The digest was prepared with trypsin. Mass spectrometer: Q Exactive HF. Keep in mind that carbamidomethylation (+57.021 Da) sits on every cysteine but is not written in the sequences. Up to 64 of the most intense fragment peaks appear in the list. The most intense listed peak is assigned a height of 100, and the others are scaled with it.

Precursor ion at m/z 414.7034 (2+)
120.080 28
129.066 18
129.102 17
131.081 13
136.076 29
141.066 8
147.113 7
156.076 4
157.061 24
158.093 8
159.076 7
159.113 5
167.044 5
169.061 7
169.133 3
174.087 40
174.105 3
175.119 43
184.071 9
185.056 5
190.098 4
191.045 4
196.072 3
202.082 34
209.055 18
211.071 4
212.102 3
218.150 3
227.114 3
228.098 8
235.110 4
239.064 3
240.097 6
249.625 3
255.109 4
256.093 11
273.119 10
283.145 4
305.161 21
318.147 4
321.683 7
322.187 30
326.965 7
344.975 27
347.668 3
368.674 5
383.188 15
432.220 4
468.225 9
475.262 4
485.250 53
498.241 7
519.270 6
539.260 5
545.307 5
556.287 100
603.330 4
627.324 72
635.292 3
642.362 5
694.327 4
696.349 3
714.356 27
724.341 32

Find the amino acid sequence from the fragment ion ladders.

The precursor appears at m/z 414.7034 with charge 2+; its neutral mass is 827.392 Da.

y ladder, starting at 19.018 for water plus a proton, read from the C-terminus:
y1 175.119: +156.101 = R
y2 322.187: +147.068 = F
y3 485.250: +163.063 = Y
y4 556.287: +71.037 = A
y5 627.324: +71.037 = A
y6 714.356: +87.032 = S
The last y ion falls 114.04 short of MH+, which corresponds to N

With a proton (1.007) as the starting point, the b ladder from the N-terminus reads:
b2 202.082: +201.075 = a mass that would fit N + S
b3 273.119: +71.037 = A

Peptide match NSAAYFR; calc. mass 827.393 Da.

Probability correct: 99%
Fragment matches: immonium F at 120.08; int SA-CO at 131.08; immonium Y at 136.08; int SA-H2O at 141.07; y1-NH3 at 158.09; int SA at 159.08; a2 at 174.09; y1 at 175.12; b2-H2O at 184.07; b2-NH3 at 185.06; b2 at 202.08; b3-H2O at 255.11; b3-NH3 at 256.09; b3 at 273.12; y2-NH3 at 305.16; y2 at 322.19; y3-NH3 at 468.23; y3 at 485.25; y4-NH3 at 539.26; y4 at 556.29; y5 at 627.32; y6-H2O at 696.35; y6 at 714.36